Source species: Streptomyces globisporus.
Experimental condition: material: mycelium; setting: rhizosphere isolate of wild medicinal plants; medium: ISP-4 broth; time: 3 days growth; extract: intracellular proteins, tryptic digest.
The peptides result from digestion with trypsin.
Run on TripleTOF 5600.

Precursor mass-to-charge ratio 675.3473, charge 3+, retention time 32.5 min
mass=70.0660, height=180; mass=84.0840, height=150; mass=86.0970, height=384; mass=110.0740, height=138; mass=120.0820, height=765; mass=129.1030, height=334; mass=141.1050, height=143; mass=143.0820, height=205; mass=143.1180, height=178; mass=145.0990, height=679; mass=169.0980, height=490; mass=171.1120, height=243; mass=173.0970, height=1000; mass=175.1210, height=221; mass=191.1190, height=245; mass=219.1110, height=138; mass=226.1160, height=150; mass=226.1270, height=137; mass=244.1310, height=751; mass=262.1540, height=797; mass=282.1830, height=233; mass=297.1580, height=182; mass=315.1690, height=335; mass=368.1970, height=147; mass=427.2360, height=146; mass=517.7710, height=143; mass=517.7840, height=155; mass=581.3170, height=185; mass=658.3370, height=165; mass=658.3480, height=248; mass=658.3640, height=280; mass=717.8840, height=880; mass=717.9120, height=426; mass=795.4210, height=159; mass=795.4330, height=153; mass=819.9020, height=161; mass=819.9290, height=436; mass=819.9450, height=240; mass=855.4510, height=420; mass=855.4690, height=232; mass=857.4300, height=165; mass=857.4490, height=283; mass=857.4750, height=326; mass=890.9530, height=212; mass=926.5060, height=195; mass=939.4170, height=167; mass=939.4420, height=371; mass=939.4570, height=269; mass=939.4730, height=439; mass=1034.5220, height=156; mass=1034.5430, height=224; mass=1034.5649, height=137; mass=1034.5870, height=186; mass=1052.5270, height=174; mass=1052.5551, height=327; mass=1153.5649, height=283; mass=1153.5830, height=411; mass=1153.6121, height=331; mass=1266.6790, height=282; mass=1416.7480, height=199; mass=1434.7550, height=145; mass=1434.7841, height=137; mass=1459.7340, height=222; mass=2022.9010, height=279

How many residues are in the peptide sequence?
The peptide has 21 residues.

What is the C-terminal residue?
R, that is, arginine.

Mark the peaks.
| m/z | ion |
|---|---|
| 175.1210 | y1 +R |
| 262.1540 | y2 +S |
| 658.3480 | y6 |
| 795.4210 | y7 +H |
| 939.4570 | y9 +GS |
| 1052.5551 | y10 +I |
| 1153.5830 | y11 +T |
| 1266.6790 | y12 +L |
| 1434.7841 | y14 +PA |
| 717.8840 | y14++ |
| 819.9290 | y16++ +GF |
| 855.4510 | y17++ +A |
| 890.9530 | y18++ +A |
| 926.5060 | y19++ +A |
| 244.1310 | b3 +TAA |
| 315.1690 | b4 +A |
| 1034.5430 | y10-H2O |
| 517.7710 | y10-H2O++ |
| 1416.7480 | y14-H2O |
| 226.1160 | b3-H2O |
| 297.1580 | b4-H2O |
| 368.1970 | b5-H2O |
| 145.0990 | a2 |
| 143.0820 | internal AA |
| 143.1180 | internal IG-CO |
| 169.0980 | internal PA |
| 171.1120 | internal IG |
| 282.1830 | internal PAL |
| 70.0660 | immonium P |
| 86.0970 | immonium L/I |
| 110.0740 | immonium H |
| 120.0820 | immonium F |

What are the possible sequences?
TAAAAGFPALTIGSHPLADSR
Conf.: 90%

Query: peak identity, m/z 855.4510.
m/z 855.4510 is identified as y17++, representing the last 17 residues (AGFPALTIGSHPLADSR), charge 2+.

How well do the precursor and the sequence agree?
The error is -14.1 ppm, given a calculated m/z of 675.3568.